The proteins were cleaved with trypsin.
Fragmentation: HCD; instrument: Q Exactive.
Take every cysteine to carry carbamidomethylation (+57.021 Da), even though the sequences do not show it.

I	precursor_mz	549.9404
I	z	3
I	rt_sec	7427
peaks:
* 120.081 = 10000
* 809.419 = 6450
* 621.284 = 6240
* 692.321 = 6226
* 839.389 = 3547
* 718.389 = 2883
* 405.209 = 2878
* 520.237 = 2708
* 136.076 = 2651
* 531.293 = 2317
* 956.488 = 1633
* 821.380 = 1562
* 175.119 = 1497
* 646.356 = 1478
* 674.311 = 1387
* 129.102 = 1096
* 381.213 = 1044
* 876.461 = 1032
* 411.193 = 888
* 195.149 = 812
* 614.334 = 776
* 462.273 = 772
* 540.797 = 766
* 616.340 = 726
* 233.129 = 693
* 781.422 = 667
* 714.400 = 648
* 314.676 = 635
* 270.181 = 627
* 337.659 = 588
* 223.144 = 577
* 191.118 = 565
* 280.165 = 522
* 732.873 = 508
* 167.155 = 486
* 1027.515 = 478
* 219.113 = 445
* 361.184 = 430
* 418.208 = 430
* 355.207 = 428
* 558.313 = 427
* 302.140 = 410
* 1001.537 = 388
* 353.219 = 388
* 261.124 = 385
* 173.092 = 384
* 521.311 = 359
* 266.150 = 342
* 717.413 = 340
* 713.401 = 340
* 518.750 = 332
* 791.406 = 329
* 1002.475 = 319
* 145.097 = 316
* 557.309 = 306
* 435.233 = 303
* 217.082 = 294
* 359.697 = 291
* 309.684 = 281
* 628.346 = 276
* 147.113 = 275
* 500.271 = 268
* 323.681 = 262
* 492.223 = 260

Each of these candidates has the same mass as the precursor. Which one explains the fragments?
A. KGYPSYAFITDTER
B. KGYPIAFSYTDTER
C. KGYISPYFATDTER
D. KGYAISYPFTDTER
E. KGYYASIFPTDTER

C: KGYISPYFATDTER.

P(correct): 0.99
Fragment ions: 120.081 Imm-F; 136.076 Imm-Y; 145.097 AT-28 internal; 173.092 AT internal; 175.119 y1; 191.118 FA-28 internal; 217.082 TD internal; 219.113 FA internal; 233.129 PY-28 internal; 261.124 PY internal; 266.150 b5-18^2+; 302.140 y5-18^2+; 314.676 b6-18^2+; 323.681 b6^2+; 337.659 y6-18^2+; 405.209 y3; 411.193 y7-18^2+; 462.273 b4; 520.237 y4; 531.293 b5-18; 621.284 y5; 628.346 b6-18; 646.356 b6; 674.311 y6-18; 692.321 y6; 781.422 a7; 791.406 b7-18; 809.419 b7; 821.380 y7-18; 839.389 y7; 956.488 b8